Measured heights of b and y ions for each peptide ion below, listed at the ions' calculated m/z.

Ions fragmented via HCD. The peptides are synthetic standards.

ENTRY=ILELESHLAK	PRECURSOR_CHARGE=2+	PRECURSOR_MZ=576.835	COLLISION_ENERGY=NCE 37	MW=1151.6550
147.113	33 "y1"
218.150	19 "y2"
227.175	100 "b2"
278.166	1 "y5++"
331.234	24 "y3"
342.687	1 "y6++"
356.218	27 "b3"
399.229	6 "y7++"
463.751	2 "y8++"
468.293	33 "y4"
469.302	7 "b4"
520.293	8 "y9++"
555.325	54 "y5"
684.367	47 "y6"
685.377	12 "b6"
797.452	71 "y7"
822.436	16 "b7"
926.494	93 "y8"
1039.578	34 "y9"

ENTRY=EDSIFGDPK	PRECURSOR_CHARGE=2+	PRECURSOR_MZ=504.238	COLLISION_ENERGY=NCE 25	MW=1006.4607
147.113	2 "y1"
244.166	68 "y2"
245.077	10 "b2"
282.145	1 "y5++"
332.109	8 "b3"
338.687	2 "y6++"
359.193	2 "y3"
382.203	1 "y7++"
416.214	41 "y4"
439.716	1 "y8++"
445.193	3 "b4"
563.282	100 "y5"
592.261	1 "b5"
649.283	1 "b6"
676.366	8 "y6"
763.398	17 "y7"
764.310	2 "b7"
878.425	3 "y8"

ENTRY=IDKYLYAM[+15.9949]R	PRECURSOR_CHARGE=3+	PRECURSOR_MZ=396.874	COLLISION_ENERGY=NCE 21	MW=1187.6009
175.119	1 "y1"
197.099	2 "y3++"
229.118	3 "b2"
278.631	9 "y4++"
317.184	2 "b5++"
322.154	7 "y2"
335.173	1 "y5++"
357.213	2 "b3"
393.191	35 "y3"
398.716	1 "b6++"
480.752	18 "y7++"
520.277	9 "b4"
538.266	100 "y8++"
556.255	25 "y4"
633.361	9 "b5"
669.339	10 "y5"
796.424	1 "b6"
832.402	16 "y6"

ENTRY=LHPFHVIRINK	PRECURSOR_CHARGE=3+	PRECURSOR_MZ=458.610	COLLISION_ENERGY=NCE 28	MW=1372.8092
147.113	9 "y1"
251.150	48 "b2"
261.156	2 "y2"
316.669	1 "b5++"
366.203	1 "b6++"
371.750	1 "y6++"
374.240	1 "y3"
440.280	26 "y7++"
513.814	8 "y8++"
530.341	2 "y4"
562.340	100 "y9++"
630.870	3 "y10++"
632.330	1 "b5"
643.425	8 "y5"
731.399	8 "b6"
742.493	9 "y6"
879.552	5 "y7"
1026.621	1 "y8"

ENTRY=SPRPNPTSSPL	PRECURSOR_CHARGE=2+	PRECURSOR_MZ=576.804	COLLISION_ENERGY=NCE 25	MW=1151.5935
132.102	1 "y1"
185.092	1 "b2"
229.155	100 "y2"
316.187	13 "y3"
341.193	3 "b3"
375.698	3 "b7++"
403.219	1 "y4"
419.214	1 "b8++"
462.730	4 "b9++"
511.257	4 "b10++"
552.289	7 "b5"
601.319	5 "y6"
649.342	1 "b6"
750.389	9 "b7"
812.415	3 "y8"
837.421	16 "b8"
924.453	89 "b9"

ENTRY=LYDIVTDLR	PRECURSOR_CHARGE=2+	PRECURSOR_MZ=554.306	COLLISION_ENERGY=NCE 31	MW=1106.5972
175.119	5 "y1"
277.155	15 "b2"
288.203	19 "y2"
392.182	38 "b3"
403.230	3 "y3"
504.278	25 "y4"
603.346	47 "y5"
716.430	30 "y6"
831.457	100 "y7"
994.520	19 "y8"

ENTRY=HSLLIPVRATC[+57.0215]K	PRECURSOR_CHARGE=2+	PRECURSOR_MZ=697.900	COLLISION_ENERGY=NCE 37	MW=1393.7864
147.113	14 "y1"
225.098	87 "b2"
307.143	4 "y2"
338.182	29 "b3"
408.191	3 "y3"
451.266	33 "b4"
479.228	4 "y4"
564.350	6 "b5"
624.848	4 "b11++"
635.329	3 "y5"
831.451	100 "y7"
944.535	32 "y8"
1057.619	35 "y9"
1170.703	40 "y10"
1257.735	40 "y11"

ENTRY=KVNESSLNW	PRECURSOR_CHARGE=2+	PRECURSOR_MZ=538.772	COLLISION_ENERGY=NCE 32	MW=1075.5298
205.097	100 "y1"
228.171	7 "b2"
319.140	41 "y2"
342.214	12 "b3"
471.256	13 "b4"
558.288	13 "b5"
645.320	65 "b6"
758.404	53 "b7"
872.447	69 "b8"

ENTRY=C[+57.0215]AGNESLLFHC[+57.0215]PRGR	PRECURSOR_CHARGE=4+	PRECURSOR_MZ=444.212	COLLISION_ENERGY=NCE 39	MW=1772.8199
130.085	36 "y3+++"
175.119	100 "y1"
232.075	12 "b2"
232.140	7 "y2"
289.096	6 "b3"
323.166	12 "y5++"
391.696	42 "y6++"
465.230	46 "y7++"
485.294	6 "y4"
521.772	47 "y8++"
578.314	20 "y9++"
621.830	4 "y10++"
645.325	17 "y5"

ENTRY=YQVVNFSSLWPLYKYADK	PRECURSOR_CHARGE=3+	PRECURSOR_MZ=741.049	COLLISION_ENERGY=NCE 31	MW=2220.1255
147.113	15 "y1"
292.129	100 "b2"
391.198	32 "b3"
496.240	12 "y4"
499.271	23 "y8++"
592.311	6 "y9++"
604.309	9 "b5"
624.335	8 "y5"
692.369	9 "y11++"
787.398	19 "y6"
809.419	11 "y13++"
866.441	16 "y14++"
900.483	21 "y7"
915.975	16 "y15++"
965.509	29 "y16++"
997.535	90 "y8"
1183.615	31 "y9"
1383.731	7 "y11"
1470.763	11 "y12"

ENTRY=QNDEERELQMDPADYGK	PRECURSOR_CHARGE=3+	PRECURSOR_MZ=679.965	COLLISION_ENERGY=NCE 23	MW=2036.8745
147.113	1 "y1"
204.134	5 "y2"
243.109	8 "b2"
325.661	18 "y6++"
367.198	18 "y3"
383.174	7 "y7++"
448.695	8 "y8++"
451.186	2 "b7++"
482.225	3 "y4"
507.728	11 "b8++"
512.724	7 "y9++"
553.262	3 "y5"
569.266	3 "y10++"
571.757	19 "b9++"
637.278	5 "b10++"
650.314	100 "y6"
694.791	21 "b11++"
711.838	7 "y12++"
765.341	35 "y7"
776.359	11 "y13++"
836.349	5 "b14++"
840.880	9 "y14++"
896.382	51 "y8"
898.394	35 "y15++"
901.365	1 "b7"
955.415	14 "y16++"
1014.449	5 "b8"
1024.440	15 "y9"
1142.507	2 "b9"